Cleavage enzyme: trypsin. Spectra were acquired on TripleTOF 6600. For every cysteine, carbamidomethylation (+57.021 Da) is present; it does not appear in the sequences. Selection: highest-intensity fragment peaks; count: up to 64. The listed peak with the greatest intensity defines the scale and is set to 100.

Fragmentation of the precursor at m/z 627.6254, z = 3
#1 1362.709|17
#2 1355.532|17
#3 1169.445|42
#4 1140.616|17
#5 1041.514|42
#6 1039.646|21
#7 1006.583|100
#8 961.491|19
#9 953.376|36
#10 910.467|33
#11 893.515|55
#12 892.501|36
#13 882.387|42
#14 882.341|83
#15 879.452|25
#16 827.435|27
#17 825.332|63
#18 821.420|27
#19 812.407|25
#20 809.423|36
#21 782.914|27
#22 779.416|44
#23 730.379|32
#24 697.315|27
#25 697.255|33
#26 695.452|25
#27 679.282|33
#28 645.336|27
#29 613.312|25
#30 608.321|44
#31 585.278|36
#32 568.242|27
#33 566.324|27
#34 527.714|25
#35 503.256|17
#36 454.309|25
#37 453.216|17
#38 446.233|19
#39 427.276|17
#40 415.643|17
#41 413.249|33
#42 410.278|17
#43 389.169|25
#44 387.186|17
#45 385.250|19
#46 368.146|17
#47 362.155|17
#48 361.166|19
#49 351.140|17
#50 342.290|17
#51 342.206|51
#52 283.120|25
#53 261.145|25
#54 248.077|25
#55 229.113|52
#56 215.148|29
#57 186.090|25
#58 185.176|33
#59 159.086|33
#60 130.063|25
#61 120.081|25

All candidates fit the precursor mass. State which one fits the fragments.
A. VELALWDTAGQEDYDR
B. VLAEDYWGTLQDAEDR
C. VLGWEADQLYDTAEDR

Option A, VELALWDTAGQEDYDR.

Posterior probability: 99%
Interpreted peaks:
882.341 → y7
825.332 → y6
229.113 → b2
342.206 → b3
1169.445 → y10
882.387 → y15-H2O++
809.423 → b7-H2O
953.376 → y8
413.249 → b4
679.282 → y5-H2O
697.255 → y5
910.467 → b8-H2O
568.242 → y4
827.435 → b7
527.714 → y9++
453.216 → y3
1355.532 → y11